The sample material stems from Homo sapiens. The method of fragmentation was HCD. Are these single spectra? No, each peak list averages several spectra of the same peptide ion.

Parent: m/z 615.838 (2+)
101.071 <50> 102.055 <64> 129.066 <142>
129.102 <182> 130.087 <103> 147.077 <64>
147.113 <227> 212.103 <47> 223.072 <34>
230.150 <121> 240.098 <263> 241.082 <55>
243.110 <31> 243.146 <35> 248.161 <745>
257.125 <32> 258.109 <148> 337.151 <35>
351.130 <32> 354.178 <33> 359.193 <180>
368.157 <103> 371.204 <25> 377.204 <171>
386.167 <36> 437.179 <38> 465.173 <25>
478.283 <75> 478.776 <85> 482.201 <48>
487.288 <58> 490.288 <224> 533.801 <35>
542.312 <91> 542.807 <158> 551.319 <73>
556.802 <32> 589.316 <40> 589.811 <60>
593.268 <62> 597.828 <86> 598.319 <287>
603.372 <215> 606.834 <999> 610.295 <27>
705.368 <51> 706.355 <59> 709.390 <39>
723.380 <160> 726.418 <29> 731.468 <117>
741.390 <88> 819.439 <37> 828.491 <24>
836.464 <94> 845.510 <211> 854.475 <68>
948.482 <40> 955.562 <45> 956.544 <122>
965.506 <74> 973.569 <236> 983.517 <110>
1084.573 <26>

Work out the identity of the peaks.
y1 147.113 | y2 248.161 | y3 377.204 | y4 490.288 | y5 603.372 | y6 731.468 | y7 845.510 | y8 973.569 | y8 2+ 487.288 | y9 2+ 551.319 | b2 258.109 | b3 386.167 | b6 741.390 | b7 854.475 | b8 983.517 | b9 1084.573 | y1-H2O 129.102 | y1-NH3 130.087 | y2-H2O 230.150 | y3-H2O 359.193 | y7-NH3 828.491 | y8-H2O 955.562 | y8-NH3 956.544 | y8-H2O 2+ 478.283 | y8-NH3 2+ 478.776 | y9-H2O 2+ 542.312 | y9-NH3 2+ 542.807 | b2-H2O 240.098 | b2-NH3 241.082 | b3-H2O 368.157 | b4-H2O 482.201 | b5-H2O 610.295 | b6-H2O 723.380 | b7-H2O 836.464 | b8-H2O 965.506 | a1 102.055 | precursor-H2O 2+ 606.834 | int. QN 243.110 | int. NK 243.146 | int. QQ 257.125 | int. QNK 371.204 | Imm-Q 101.071

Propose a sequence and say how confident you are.
EQQNKLLETK (firm, 99%)